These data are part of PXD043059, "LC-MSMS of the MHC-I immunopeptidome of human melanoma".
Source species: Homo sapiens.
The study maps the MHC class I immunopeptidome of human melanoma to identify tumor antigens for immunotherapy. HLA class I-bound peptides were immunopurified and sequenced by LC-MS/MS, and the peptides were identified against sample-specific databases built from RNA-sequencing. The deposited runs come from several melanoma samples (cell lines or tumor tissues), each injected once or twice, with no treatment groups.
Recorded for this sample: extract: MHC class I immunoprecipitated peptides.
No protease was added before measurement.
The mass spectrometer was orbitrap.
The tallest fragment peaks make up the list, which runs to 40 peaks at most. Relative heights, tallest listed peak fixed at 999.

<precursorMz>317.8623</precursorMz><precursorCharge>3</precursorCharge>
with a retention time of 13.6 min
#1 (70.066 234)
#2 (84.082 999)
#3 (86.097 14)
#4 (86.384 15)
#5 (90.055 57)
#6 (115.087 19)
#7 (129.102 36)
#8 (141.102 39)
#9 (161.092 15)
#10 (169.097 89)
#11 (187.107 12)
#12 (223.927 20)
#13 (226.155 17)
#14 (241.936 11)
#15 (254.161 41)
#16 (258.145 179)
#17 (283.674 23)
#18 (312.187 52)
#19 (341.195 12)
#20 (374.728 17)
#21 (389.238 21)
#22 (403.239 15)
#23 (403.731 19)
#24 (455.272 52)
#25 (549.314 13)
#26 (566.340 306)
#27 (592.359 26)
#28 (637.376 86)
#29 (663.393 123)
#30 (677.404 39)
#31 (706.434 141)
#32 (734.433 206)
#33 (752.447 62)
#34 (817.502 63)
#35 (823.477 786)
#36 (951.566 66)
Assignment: KPRSPKPAA (99%)
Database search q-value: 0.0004 | Organism: Homo sapiens | Neutral mass: 950.565 Da | Residues whose order the peaks leave open: R3-P5
Peak identities: imm(P) = 70.07; imm(K-NH3) = 84.08; y(1) = 90.06; internal PA-CO = 141.10; y(2) = 161.09; internal PA = 169.10; b(2) = 226.16; internal PR = 254.16; y(3) = 258.15; b(5)++ = 283.67; precursor-NH3+++ = 312.19; internal PRS = 341.20; y(8)-H2O++ = 403.24; y(8)-NH3++ = 403.73; b(5)-NH3 = 549.31; b(5) = 566.34; internal PRSPKP = 663.39; b(6)-NH3 = 677.40; y(8) = 823.48; precursor = 951.57